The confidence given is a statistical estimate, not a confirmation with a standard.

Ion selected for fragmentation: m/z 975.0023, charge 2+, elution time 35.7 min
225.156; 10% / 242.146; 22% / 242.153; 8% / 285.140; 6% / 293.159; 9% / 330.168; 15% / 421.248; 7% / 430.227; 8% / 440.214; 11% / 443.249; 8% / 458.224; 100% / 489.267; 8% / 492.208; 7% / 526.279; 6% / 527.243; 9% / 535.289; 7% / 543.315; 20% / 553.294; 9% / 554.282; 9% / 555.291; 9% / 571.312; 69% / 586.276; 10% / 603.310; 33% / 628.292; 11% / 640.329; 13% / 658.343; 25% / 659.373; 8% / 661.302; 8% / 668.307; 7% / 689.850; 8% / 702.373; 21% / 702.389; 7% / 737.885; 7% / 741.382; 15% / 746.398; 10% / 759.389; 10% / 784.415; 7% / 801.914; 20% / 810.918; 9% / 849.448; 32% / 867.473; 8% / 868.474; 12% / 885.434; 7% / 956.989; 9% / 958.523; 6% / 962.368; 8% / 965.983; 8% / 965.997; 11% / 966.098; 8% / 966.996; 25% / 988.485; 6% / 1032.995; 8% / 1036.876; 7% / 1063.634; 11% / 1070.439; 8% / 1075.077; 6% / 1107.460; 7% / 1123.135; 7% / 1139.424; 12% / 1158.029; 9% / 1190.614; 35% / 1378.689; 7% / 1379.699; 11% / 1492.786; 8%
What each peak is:
330.17	b3
430.23	a4
440.21	b4-18
458.22	b4
489.27	y4
543.32	a5
553.29	b5-18
554.28	b5-17
571.31	b5
586.28	y5-17
603.31	y5
640.33	b6-18
658.34	b6
689.85	y13^2+
702.37	y6
737.89	y14-17^2+
741.38	b7-18
746.40	y14^2+
759.39	b7
801.91	y15-17^2+
849.45	y7
966.00	precursor-18^2+
1190.61	y11
1378.69	y13
1379.70	y13 isotope
Rank 1: SELQLSTGNGLFVNNDLK
Estimated confidence: 0.99
Modifications: none
Error: -0.1 ppm
Explained intensity: 60%
Backbone bonds with an ion: 9 of 17
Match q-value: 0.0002
Neutral mass: 1947.990 Da
Residues whose order the peaks leave open: S1-L3, G8-L11, N15-K18

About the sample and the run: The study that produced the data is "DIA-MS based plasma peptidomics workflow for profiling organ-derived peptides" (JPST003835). The sample originates from Mus musculus. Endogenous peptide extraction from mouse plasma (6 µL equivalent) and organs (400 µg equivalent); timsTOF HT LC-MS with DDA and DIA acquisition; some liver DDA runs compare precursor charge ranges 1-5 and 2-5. Sample conditions: material: kidney; extract: endogenous peptide extract. No protease was added before measurement. The instrument was timsTOF HT.